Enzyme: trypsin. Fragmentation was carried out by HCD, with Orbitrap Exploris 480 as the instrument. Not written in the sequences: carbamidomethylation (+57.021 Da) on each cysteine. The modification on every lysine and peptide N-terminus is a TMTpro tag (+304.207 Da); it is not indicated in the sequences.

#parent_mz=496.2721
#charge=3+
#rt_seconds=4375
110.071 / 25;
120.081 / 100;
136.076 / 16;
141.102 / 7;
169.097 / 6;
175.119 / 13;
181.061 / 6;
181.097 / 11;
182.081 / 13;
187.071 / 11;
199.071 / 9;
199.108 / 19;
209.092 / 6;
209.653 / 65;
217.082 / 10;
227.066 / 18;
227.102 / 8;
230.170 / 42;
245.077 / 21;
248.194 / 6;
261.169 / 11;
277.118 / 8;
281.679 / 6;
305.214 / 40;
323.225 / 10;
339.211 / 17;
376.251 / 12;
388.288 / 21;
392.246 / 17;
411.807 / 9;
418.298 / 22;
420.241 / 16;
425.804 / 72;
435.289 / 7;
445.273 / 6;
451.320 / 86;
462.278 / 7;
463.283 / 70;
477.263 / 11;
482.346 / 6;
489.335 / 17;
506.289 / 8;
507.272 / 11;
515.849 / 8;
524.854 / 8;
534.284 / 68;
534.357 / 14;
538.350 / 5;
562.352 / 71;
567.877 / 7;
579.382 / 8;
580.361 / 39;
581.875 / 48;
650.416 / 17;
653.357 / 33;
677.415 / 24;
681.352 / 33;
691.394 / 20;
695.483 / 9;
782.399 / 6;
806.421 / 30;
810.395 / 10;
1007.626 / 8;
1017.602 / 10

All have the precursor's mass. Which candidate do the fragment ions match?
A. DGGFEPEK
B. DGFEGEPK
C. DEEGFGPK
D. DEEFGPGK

A = DGGFEPEK.

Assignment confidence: 0.99
Fragment matches: 120.081 is imm(F); 281.679 is y2-H2O++; 305.214 is cleaved tag; 339.211 is y3++; 392.246 is a1; 420.241 is b1; 451.320 is y1; 477.263 is b2; 506.289 is a3; 534.284 is b3; 562.352 is y2-H2O; 580.361 is y2; 653.357 is a4; 677.415 is y3; 681.352 is b4; 782.399 is a5; 810.395 is b5